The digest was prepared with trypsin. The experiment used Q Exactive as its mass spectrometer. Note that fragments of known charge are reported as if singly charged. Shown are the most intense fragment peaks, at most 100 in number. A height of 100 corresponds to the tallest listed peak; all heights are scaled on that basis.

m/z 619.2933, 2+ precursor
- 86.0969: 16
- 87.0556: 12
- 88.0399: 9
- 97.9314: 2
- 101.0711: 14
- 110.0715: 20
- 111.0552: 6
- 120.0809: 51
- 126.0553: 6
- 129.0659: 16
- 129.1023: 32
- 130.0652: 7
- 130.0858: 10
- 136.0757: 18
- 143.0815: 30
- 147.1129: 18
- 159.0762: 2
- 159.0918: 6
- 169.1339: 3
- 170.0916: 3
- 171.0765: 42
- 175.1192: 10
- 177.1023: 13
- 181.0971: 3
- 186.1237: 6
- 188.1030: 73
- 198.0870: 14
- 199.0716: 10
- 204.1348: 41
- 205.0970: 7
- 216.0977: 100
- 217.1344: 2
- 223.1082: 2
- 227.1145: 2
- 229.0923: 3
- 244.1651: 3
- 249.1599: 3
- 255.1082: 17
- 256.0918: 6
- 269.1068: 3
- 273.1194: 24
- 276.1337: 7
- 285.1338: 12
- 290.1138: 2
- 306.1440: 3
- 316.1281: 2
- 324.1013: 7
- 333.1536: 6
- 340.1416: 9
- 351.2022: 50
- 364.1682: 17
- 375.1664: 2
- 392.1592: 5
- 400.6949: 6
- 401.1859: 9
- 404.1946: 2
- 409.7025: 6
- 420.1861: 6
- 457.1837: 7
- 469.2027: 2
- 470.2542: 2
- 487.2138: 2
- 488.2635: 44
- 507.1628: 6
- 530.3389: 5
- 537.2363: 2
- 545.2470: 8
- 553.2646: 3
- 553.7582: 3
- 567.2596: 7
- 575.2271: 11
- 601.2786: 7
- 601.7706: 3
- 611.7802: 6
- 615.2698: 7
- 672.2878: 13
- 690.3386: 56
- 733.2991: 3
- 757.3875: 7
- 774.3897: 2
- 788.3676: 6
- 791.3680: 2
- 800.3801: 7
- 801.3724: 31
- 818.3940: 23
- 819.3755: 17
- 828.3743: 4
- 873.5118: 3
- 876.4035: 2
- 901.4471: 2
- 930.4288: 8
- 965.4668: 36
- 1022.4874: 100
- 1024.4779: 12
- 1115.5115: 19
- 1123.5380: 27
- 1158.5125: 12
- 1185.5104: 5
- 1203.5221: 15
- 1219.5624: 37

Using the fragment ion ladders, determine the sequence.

The precursor m/z of 619.2933 at charge 2+ translates to a neutral mass of 1236.572 Da.

y series | from C-terminus | start H2O + H+ (19.018):
y1 147.1129: +128.0951 = K
y2 204.1348: +57.0219 = G
y3 351.2022: +147.0674 = F
y4 488.2635: +137.0613 = H
y6 690.3386: +202.0751 = possibly A + M, or D + S (order not shown)
y7 818.3940: +128.0554 = Q
y8 965.4668: +147.0728 = F
y9 1022.4874: +57.0206 = G
y10 1123.5380: +101.0506 = T
What remains between the final y ion and the whole peptide (MH+)? 114.04 = N

The b-ion series, read from the N-terminus, with a start of 1.007 (one proton):
b2 216.0977: +215.0904 = possibly N + T, or Q + S (order not shown)
b3 273.1194: +57.0217 = G
b4 420.1861: +147.0667 = F

These steps get as far as NTGFQ[202.0751]HFGK, leaving the gaps open.

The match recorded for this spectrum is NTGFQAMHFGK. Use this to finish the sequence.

202.0751 Da is AM, whose residues add up to 202.078.
Total: 1236.571 Da calculated, 1236.572 Da from the precursor.

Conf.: high
Marked peaks:
- y1, 147.11
- y2, 204.13
- y3, 351.20
- y4, 488.26
- y6, 690.34
- y7, 818.39
- y7++, 409.70
- y8, 965.47
- y9, 1022.49
- y10, 1123.54
- b2, 216.10
- b3, 273.12
- b4, 420.19
- y1-H2O, 129.10
- y1-NH3, 130.09
- y2-H2O, 186.12
- y4-H2O, 470.25
- y7-NH3, 801.37
- y7-NH3++, 401.19
- y10-H2O++, 553.26
- y10-NH3++, 553.76
- b2-H2O, 198.09
- b2-NH3, 199.07
- b3-H2O, 255.11
- b3-NH3, 256.09
- b6-H2O, 601.28
- b7-NH3, 733.30
- b10-H2O++, 537.24
- a1, 87.06
- a2, 188.10
- internal TG, 159.08
- internal GF-CO, 177.10
- internal GF, 205.10
- internal MH, 269.11
- internal FQ, 276.13
- internal HF, 285.13
- internal TGF, 306.14
- internal GFQ, 333.15
- internal AMH, 340.14
- internal GFQA, 404.19
- internal AMHF, 487.21
- Q immonium, 101.07
- H immonium, 110.07
- F immonium, 120.08